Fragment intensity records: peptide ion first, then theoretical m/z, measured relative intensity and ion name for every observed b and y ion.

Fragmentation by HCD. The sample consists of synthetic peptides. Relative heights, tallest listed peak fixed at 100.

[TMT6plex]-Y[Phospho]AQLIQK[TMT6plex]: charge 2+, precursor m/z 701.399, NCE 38
376.276 , 100 y1
473.200 , 40 b1
504.334 , 63 y2
544.237 , 28 b2
617.418 , 35 y3
672.296 , 48 b3
730.502 , 26 y4
785.380 , 44 b4
858.561 , 12 y5
898.464 , 32 b5
929.598 , 19 y6
1026.522 , 18 b6

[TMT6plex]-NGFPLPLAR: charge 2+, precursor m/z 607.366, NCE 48
175.119 , 72 y1
246.156 , 10 y2
344.213 , 30 b1
359.240 , 2 y3
401.235 , 63 b2
456.293 , 22 y4
548.303 , 100 b3
569.377 , 2 y5
645.356 , 11 b4
666.430 , 14 y6
758.440 , 22 b5
813.498 , 2 y7
870.520 , 5 y8

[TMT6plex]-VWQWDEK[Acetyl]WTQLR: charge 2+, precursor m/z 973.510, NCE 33
175.119 , 29 y1
288.203 , 6 y2
329.239 , 100 b1
416.262 , 6 y3
515.318 , 31 b2
517.309 , 10 y4
643.377 , 33 b3
703.389 , 7 y5
716.354 , 2 y10++
765.883 , 2 b9++
829.456 , 6 b4
873.494 , 13 y6
944.483 , 30 b5
1002.537 , 28 y7
1073.525 , 7 b6
1117.564 , 9 y8
1243.631 , 7 b7
1303.643 , 9 y9
1429.710 , 2 b8
1431.702 , 9 y10
1617.781 , 5 y11

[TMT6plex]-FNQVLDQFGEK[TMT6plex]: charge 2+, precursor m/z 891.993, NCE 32
376.276 , 60 y1
377.239 , 37 b1
491.282 , 29 b2
505.318 , 16 y2
562.340 , 46 y3
619.340 , 58 b3
709.408 , 38 y4
718.409 , 64 b4
831.493 , 32 b5
837.467 , 79 y5
946.520 , 100 b6
952.494 , 41 y6
1065.578 , 51 y7
1074.578 , 28 b7
1164.646 , 20 y8
1221.646 , 15 b8
1278.668 , 7 b9
1292.705 , 7 y9
1406.748 , 19 y10
1407.711 , 30 b10

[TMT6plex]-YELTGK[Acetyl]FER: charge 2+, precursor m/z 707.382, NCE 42
175.119 , 100 y1
304.162 , 8 y2
393.234 , 42 b1
451.230 , 11 y3
522.276 , 70 b2
621.336 , 4 y4
635.360 , 30 b3
678.357 , 11 y5
736.408 , 24 b4
779.405 , 13 y6
793.429 , 20 b5
892.489 , 17 y7
963.535 , 21 b6
1021.531 , 13 y8

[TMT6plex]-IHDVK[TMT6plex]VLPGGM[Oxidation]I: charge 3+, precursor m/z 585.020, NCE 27
132.102 , 2 y1
279.137 , 3 y2
336.159 , 1 y3
490.233 , 37 y5
526.337 , 6 b5++
575.871 , 19 b6++
595.340 , 2 b3
603.317 , 4 y6
632.413 , 100 b7++
709.450 , 4 b9++
737.961 , 12 b10++
811.479 , 10 b11++

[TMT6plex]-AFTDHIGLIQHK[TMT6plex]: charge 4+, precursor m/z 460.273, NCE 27
257.171 , 40 y2++
301.207 , 3 b1
321.200 , 6 y3++
376.276 , 56 y1
377.742 , 9 y4++
392.247 , 25 y8+++
401.208 , 90 b5++
430.589 , 3 y9+++
434.284 , 5 y5++
448.276 , 6 b2
457.750 , 20 b6++
462.795 , 100 y6++
486.261 , 44 b7++
488.272 , 6 b11+++
513.335 , 65 y2
519.337 , 51 y7++
542.803 , 59 b8++
549.323 , 6 b3
587.867 , 5 y8++
599.345 , 26 b9++
641.393 , 9 y3
645.380 , 2 y9++
663.374 , 20 b10++
664.350 , 68 b4
754.477 , 1 y4
801.409 , 11 b5

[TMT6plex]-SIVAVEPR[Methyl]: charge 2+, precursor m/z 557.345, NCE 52
189.135 , 82 y1
286.187 , 100 y2
317.202 , 73 b1
430.286 , 62 b2
514.298 , 1 y4
529.355 , 70 b3
585.336 , 2 y5
600.392 , 52 b4
684.404 , 2 y6
699.460 , 5 b5

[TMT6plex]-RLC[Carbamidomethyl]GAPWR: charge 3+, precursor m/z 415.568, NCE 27
175.119 , 85 y1
193.639 , 11 b1++
229.629 , 37 y3++
250.181 , 4 b2++
265.148 , 3 y4++
330.197 , 3 b3++
358.707 , 9 b4++
361.198 , 6 y2
394.226 , 75 b5++
442.752 , 75 b6++
458.251 , 91 y3
499.355 , 7 b2
529.288 , 11 y4
535.792 , 100 b7++
586.310 , 19 y5
746.340 , 5 y6
787.445 , 6 b5
859.424 , 3 y7